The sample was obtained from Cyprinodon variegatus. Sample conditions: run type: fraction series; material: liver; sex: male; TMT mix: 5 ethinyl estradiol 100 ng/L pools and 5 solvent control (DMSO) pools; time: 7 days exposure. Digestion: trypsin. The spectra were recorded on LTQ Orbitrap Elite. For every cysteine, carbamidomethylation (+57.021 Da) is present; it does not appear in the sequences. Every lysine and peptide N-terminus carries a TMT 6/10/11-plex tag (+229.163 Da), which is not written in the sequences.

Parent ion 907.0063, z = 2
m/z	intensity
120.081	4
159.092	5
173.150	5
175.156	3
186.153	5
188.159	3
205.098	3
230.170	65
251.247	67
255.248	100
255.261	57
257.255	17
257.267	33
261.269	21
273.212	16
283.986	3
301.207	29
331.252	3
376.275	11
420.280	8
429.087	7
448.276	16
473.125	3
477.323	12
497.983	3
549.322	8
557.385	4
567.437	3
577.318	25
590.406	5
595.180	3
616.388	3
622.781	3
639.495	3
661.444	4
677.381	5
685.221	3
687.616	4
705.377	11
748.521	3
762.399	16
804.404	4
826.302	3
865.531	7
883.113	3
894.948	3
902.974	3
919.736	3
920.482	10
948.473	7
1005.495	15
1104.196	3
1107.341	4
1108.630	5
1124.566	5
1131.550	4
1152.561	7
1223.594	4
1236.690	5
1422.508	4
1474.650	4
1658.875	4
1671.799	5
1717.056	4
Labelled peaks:
230.17 intact tag
301.21 b1+
577.32 b3+
762.40 b5+
273.21 a1+
448.28 b2+
1005.50 b7+
477.32 y2+
705.38 b4+
376.28 y1+
920.48 a6+
549.32 a3+
420.28 a2+
865.53 y6+
948.47 b6+
1152.56 b8+
1108.63 y8+
1124.57 a8+
677.38 a4+
159.09 imm W
590.41 y3+
1236.69 y9+
661.44 y4+
1223.59 b9+
120.08 imm F
Proposed peptides:
* AFEQGWGFALTK, 99%
Monoisotopic mass: 1811.9976 Da; Mass error: +0.2 ppm; Backbone bonds with an ion: 11 of 11; From protein: Dihydropyrimidine dehydrogenase [NADP(+)] (A0A3Q2ED11); Location: 563-574; Residues the ladder does not order: none